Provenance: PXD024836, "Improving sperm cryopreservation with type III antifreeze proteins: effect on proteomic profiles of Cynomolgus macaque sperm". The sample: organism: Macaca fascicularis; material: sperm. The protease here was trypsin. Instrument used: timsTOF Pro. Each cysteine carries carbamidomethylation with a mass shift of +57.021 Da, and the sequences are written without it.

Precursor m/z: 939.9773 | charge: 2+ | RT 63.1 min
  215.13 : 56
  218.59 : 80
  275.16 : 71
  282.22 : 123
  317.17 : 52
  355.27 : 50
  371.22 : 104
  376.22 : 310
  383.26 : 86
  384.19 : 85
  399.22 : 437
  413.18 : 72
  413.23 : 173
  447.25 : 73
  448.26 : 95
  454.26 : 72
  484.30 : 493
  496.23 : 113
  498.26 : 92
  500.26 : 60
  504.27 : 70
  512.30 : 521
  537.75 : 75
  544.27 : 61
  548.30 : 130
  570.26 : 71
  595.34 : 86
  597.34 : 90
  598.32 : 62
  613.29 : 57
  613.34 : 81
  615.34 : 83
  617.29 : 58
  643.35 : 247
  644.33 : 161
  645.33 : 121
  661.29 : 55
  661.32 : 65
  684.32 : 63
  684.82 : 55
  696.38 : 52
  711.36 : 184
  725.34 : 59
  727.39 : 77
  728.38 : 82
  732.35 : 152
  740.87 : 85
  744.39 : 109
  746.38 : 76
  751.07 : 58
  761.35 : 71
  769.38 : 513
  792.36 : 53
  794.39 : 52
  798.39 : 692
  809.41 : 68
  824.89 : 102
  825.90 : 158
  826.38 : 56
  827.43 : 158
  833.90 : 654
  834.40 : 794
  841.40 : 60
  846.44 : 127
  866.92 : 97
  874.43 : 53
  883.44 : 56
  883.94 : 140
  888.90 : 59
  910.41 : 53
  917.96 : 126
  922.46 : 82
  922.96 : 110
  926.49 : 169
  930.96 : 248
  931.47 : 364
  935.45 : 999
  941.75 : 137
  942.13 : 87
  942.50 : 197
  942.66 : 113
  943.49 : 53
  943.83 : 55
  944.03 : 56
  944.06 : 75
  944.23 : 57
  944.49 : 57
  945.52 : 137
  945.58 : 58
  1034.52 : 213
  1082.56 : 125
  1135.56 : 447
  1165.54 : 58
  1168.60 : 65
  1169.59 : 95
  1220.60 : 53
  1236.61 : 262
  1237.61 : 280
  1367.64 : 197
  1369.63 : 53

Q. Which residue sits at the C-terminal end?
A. Lysine, written K.

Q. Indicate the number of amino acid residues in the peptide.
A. 17 amino acid residues.

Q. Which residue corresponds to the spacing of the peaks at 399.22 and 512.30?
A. Difference 113.08, in line with leucine or isoleucine (L/I) (residue mass 113.08).

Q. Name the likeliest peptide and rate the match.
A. IVEGLMTTVHSYTATQK
Estimated confidence: 99%
Lower-ranked matches: -

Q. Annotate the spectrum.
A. 376.22 (y3), 447.25 (y4), 548.30 (y5), 711.36 (y6), 798.39 (y7), 935.45 (y8), 1034.52 (y9), 1135.56 (y10), 1236.61 (y11), 1367.64 (y12), 684.32 (y12^2), 740.87 (y13^2), 769.38 (y14^2), 833.90 (y15^2), 883.44 (y16^2), 399.22 (b4), 512.30 (b5), 643.35 (b6), 744.39 (b7), 944.49 (b9), 1168.60 (b11), 866.92 (b16^2), 732.35 (y13-NH3^2), 824.89 (y15-H2O^2), 874.43 (y16-H2O^2), 827.43 (b8-H2O), 926.49 (b9-H2O), 371.22 (a4), 484.30 (a5), 930.96 (p-H2O^2), 931.47 (p-NH3^2), 834.40 (y15^2 isotope), 1237.61 (y11 isotope)

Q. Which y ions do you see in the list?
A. y3, y4, y5, y6, y7, y8, y9, y10, y11, y12, y13, y14, y15 and y16.